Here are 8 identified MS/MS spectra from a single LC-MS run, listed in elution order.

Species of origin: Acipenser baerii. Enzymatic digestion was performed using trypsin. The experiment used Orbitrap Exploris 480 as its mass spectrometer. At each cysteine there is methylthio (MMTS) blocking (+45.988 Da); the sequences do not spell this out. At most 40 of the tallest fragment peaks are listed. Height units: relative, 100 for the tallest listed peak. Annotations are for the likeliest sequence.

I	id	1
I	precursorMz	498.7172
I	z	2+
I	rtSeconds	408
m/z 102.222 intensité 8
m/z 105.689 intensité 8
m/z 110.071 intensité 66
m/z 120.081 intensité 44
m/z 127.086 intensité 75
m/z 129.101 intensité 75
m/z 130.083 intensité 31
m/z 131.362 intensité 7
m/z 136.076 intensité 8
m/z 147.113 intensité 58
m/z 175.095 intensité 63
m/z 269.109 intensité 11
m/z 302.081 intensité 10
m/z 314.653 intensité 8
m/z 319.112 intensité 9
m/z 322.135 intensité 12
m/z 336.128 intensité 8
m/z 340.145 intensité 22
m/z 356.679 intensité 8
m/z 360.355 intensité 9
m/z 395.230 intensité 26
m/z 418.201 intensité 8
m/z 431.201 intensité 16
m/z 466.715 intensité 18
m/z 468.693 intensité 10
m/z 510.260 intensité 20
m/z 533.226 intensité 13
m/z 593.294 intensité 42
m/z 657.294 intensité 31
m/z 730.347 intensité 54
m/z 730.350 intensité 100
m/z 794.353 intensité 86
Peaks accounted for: {"147.113": "y1 +K", "395.230": "y3 +TF", "510.260": "y4 +D", "657.294": "y5 +M(+15.99)", "794.353": "y6 +H", "340.145": "b3 +AMH", "129.101": "y1-H2O", "593.294": "y5-CH4SO", "730.350": "y6-CH4SO", "322.135": "b3-H2O", "110.071": "H immonium", "120.081": "F immonium"}
Peptide call: AMHM(+15.99)DTFK
How sure: very strong

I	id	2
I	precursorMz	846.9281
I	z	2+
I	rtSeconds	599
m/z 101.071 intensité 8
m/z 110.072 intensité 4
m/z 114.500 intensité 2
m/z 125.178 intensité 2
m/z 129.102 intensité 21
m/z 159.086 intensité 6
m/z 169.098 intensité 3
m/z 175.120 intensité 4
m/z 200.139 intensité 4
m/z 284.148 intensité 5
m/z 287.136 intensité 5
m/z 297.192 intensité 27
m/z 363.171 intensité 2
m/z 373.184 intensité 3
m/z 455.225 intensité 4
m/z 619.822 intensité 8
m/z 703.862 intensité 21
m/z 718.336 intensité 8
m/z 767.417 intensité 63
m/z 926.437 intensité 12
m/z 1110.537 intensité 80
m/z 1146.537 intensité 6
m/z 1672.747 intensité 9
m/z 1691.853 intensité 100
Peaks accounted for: {"175.120": "y1 +R", "767.417": "y7", "619.822": "y11^2+", "703.862": "y13^2+ +PA", "287.136": "b3 +TGQ", "455.225": "b5 +PA", "926.437": "b9", "1110.537": "b11 +PS", "169.098": "internal PA", "200.139": "internal AK", "297.192": "internal PAK", "101.071": "Q immonium", "110.072": "H immonium"}
Peptide call: TGQPAKPMDPSLAHSR
How sure: strong

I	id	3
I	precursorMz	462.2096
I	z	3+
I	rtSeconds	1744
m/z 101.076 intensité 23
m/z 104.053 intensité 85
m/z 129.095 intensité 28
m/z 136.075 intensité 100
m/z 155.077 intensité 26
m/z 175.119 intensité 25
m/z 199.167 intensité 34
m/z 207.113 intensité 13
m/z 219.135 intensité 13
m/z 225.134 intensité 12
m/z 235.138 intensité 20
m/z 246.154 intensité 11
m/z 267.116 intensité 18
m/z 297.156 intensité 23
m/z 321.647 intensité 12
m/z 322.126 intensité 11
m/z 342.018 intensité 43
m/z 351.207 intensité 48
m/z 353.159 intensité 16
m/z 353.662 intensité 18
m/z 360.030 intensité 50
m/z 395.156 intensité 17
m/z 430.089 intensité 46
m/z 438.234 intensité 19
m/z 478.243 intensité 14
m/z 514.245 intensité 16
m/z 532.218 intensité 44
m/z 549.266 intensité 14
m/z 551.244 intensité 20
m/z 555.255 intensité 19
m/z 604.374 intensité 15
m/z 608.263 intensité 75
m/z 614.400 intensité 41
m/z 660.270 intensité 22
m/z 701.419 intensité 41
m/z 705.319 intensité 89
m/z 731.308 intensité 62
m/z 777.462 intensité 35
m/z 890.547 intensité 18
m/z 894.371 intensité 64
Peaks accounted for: {"175.119": "y1 +R", "246.154": "y2 +A", "551.244": "y5 +GCV", "608.263": "y6 +G", "705.319": "y7 +P", "353.159": "y7^2+", "549.266": "b4", "104.053": "M immonium", "136.075": "Y immonium"}
Peptide call: KEYQMPGGCVAR
How sure: very strong

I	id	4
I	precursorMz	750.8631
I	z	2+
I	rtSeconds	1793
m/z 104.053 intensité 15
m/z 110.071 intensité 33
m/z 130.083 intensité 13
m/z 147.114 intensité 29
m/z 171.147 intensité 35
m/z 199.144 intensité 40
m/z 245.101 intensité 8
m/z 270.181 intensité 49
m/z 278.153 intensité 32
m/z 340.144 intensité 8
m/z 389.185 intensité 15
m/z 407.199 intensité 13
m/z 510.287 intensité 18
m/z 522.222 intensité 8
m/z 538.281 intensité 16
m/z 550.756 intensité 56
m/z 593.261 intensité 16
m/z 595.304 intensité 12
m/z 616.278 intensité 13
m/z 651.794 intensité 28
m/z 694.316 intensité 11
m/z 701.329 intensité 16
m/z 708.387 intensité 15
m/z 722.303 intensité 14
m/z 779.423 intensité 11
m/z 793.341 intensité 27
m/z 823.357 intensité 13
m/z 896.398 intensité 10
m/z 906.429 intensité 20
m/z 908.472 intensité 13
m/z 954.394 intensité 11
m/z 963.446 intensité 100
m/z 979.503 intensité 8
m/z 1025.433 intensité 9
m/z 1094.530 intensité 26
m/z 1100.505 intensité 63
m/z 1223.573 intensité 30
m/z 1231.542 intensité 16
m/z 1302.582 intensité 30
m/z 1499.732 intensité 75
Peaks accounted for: {"147.114": "y1 +K", "278.153": "y2 +M", "407.199": "y3 +E", "522.222": "y4 +D", "593.261": "y5 +A", "722.303": "y6 +E", "793.341": "y7 +A", "906.429": "y8 +L", "963.446": "y9 +G", "1100.505": "y10 +H", "550.756": "y10^2+", "1231.542": "y11 +M", "616.278": "y11^2+", "1302.582": "y12 +A", "651.794": "y12^2+", "701.329": "y13^2+ +V", "199.144": "b2 +VV", "270.181": "b3 +A", "538.281": "b5 +MH", "595.304": "b6 +G", "708.387": "b7 +L", "779.423": "b8 +A", "908.472": "b9 +E", "979.503": "b10 +A", "1094.530": "b11 +D", "1223.573": "b12 +E", "389.185": "y3-H2O", "171.147": "a2", "510.287": "a5", "340.144": "internal AMH", "104.053": "M immonium", "110.071": "H immonium"}
Peptide call: VVAMHGLAEADEMK
How sure: very strong

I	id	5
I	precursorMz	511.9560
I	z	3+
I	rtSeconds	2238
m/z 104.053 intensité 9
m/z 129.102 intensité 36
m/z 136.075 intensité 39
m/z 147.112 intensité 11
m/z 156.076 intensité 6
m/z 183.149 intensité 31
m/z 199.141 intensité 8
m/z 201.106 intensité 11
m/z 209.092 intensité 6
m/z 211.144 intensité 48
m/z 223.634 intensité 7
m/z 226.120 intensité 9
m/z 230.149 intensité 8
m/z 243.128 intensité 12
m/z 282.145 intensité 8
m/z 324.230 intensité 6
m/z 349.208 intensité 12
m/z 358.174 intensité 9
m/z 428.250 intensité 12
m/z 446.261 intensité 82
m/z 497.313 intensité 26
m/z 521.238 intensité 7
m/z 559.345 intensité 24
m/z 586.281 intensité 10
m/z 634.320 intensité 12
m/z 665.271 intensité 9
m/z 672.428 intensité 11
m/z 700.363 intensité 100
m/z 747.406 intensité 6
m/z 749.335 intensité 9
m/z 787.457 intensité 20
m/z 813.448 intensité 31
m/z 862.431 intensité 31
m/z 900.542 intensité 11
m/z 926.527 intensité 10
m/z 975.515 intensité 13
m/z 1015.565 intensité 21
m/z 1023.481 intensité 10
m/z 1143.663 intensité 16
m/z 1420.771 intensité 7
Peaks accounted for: {"147.112": "y1 +K", "349.208": "y3 +TT", "446.261": "y4 +P", "223.634": "y4^2+", "559.345": "y5 +L", "672.428": "y6 +I", "787.457": "y7 +D", "900.542": "y8 +I", "1015.565": "y9 +D", "1143.663": "y10 +K", "1420.771": "y12 +YN", "634.320": "b5", "747.406": "b6 +I", "862.431": "b7 +D", "975.515": "b8 +I", "129.102": "y1-H2O", "230.149": "y2-H2O", "428.250": "y4-H2O", "183.149": "internal LP-CO", "211.144": "internal LP", "324.230": "internal ILP", "358.174": "internal NKD", "521.238": "internal YNKD", "136.075": "Y immonium"}
Peptide call: IYNKDIDILPTTK
How sure: very strong

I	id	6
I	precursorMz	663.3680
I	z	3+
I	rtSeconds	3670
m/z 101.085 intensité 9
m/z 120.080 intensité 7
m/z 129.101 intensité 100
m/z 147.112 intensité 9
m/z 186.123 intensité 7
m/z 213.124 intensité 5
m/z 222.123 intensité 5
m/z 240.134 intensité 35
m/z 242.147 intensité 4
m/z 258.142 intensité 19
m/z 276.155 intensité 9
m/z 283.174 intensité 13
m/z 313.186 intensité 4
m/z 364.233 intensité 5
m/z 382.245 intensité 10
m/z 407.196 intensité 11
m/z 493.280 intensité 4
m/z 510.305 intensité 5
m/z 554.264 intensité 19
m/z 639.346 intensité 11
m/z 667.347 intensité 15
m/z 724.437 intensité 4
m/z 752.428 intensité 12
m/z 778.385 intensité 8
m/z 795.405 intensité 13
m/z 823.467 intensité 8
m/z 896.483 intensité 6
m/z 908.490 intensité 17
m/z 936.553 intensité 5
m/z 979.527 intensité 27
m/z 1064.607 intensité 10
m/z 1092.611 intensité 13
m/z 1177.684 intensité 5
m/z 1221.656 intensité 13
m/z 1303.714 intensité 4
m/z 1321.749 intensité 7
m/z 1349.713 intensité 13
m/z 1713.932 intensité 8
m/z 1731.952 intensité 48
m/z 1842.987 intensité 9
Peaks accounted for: {"147.112": "y1 +K", "276.155": "y2 +E", "407.196": "y3 +M", "554.264": "y4 +F", "667.347": "y5 +I", "795.405": "y6 +Q", "908.490": "y7 +L", "979.527": "y8 +A", "1092.611": "y9 +I", "1221.656": "y10 +E", "1349.713": "y11 +Q", "258.142": "b2 +KE", "896.483": "b8", "1321.749": "b12", "129.101": "y1-H2O", "778.385": "y6-NH3", "1713.932": "y15-NH3", "240.134": "b2-H2O", "186.123": "internal GK", "283.174": "internal PGK", "313.186": "internal ALQ", "382.245": "internal PGKV", "510.305": "internal PGKVQ", "639.346": "internal PGKVQE", "120.080": "F immonium"}
Peptide call: KEPGKVQEIALQIFMEK
How sure: very strong

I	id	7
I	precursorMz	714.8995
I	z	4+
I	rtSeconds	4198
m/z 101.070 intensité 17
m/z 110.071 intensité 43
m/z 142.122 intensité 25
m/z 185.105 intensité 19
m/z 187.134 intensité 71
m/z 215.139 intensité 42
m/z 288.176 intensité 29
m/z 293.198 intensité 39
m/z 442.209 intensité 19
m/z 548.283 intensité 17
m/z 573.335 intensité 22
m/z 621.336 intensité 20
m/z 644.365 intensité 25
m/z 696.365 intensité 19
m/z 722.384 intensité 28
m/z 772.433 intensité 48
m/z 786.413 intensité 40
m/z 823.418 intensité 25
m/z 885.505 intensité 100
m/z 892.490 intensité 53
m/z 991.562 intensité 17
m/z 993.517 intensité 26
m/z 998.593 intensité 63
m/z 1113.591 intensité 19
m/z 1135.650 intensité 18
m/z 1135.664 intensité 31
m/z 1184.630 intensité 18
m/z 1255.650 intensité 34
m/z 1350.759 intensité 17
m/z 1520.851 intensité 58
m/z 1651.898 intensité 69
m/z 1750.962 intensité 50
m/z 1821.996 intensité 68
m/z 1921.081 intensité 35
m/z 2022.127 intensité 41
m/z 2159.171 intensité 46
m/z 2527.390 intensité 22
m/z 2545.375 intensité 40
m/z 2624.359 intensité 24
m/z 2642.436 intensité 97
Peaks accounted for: {"573.335": "y5", "644.365": "y6 +A", "772.433": "y7 +Q", "885.505": "y8 +I", "998.593": "y9 +L", "1135.664": "y10 +H", "1350.759": "y12 +NT", "1520.851": "y14 +GI", "1651.898": "y15 +M", "1750.962": "y16 +V", "1821.996": "y17 +A", "1921.081": "y18 +V", "2022.127": "y19 +T", "2159.171": "y20 +H", "2545.375": "y24", "2642.436": "y25 +P", "215.139": "b2 +LT", "2527.390": "y24-H2O", "621.336": "internal PSVSIH", "101.070": "Q immonium", "110.071": "H immonium"}
Peptide call: LTPSVSIHTVAVMGINTHLIQAGVELR
How sure: very strong

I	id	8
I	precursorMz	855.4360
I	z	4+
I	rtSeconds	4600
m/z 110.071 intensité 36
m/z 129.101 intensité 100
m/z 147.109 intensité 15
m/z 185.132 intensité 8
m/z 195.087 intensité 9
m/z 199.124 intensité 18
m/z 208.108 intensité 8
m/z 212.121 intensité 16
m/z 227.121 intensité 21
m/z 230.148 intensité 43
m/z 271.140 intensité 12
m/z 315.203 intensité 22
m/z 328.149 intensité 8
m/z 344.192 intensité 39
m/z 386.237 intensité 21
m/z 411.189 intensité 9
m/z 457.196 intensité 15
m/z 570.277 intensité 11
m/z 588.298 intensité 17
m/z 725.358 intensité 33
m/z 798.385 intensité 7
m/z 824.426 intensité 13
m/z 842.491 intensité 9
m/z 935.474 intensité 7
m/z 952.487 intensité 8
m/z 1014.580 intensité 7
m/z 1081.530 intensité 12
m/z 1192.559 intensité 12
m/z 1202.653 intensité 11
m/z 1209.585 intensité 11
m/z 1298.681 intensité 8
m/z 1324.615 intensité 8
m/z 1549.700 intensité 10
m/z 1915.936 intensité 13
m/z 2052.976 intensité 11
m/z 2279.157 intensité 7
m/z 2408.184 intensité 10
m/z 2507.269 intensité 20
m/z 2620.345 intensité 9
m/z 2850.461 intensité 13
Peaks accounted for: {"315.203": "y3 +PAK", "386.237": "y4 +A", "588.298": "y6 +SD", "725.358": "y7 +H", "824.426": "y8 +V", "952.487": "y9 +Q", "1081.530": "y10 +E", "1209.585": "y11 +Q", "230.148": "b2 +TK", "344.192": "b3 +N", "129.101": "y1-H2O", "1192.559": "y11-NH3", "212.121": "b4-H2O^2+", "328.149": "internal PET", "457.196": "internal PETE", "570.277": "internal PETEI", "110.071": "H immonium"}
Peptide call: TKNPETEIVEILHHLVQNNQEQVHSDAPAK
How sure: strong